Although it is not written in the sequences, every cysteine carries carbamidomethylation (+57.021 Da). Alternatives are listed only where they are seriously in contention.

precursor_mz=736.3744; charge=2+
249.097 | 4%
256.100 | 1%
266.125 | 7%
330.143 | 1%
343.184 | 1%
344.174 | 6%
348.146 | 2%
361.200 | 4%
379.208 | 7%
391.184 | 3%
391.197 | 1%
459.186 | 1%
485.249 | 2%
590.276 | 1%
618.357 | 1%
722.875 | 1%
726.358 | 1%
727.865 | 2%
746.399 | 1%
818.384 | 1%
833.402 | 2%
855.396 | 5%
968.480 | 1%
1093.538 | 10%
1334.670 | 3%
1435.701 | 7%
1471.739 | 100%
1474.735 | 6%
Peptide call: HQLPYSEILDEK (confidence 99%)
PTMs: none
Calculated monoisotopic mass: 1470.7355 Da
Precursor mass error: -0.8 ppm
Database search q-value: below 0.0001
Order taken from the database: P4-S6, D10-K12
Interpreted peaks:
y3	391.184
y6	746.399
y9	1093.538
y11	1334.670
b2	266.125
b3	379.208
b6	726.358
b7	855.396
b8	968.480
b2-NH3	249.097
b3-H2O	361.200
precursor-NH3²⁺	727.865
precursor	1471.739
internal PYSEI	590.276

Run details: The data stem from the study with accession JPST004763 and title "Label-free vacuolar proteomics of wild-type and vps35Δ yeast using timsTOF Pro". Sample: Saccharomyces cerevisiae. Vacuoles were isolated from wild-type and vps35 deletion Saccharomyces cerevisiae grown to stationary phase and analysed by label-free proteomics. The aim was to identify retromer cargoes that accumulate in vacuoles when the retromer subunit Vps35 is missing. Sample details: strain: BY4741; material: isolated vacuoles; genotype: vps35 deletion; time: stationary phase. The proteins were cleaved with trypsin. Analysis was carried out on timsTOF Pro.